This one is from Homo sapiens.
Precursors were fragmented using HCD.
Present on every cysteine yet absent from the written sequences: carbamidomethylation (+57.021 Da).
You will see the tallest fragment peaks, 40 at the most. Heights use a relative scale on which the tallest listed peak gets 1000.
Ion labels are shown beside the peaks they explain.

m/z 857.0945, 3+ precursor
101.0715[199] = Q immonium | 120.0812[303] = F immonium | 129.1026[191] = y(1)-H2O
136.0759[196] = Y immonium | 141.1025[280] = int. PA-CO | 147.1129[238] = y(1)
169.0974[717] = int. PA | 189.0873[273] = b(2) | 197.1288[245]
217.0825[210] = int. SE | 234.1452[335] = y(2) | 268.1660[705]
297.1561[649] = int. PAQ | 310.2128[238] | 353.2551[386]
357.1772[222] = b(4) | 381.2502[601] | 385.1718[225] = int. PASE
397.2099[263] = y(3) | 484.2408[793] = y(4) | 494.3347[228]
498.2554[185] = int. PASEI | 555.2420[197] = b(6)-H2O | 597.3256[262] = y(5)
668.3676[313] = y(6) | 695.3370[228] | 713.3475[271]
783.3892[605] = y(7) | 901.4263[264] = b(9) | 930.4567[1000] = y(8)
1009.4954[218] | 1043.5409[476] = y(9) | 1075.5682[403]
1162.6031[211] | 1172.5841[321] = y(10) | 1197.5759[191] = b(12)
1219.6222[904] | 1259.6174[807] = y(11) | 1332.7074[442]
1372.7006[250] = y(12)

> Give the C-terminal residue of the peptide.
Lysine (K).

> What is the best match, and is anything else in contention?
1) STPASEINTPAQISELFDAISYSK | very high, 99%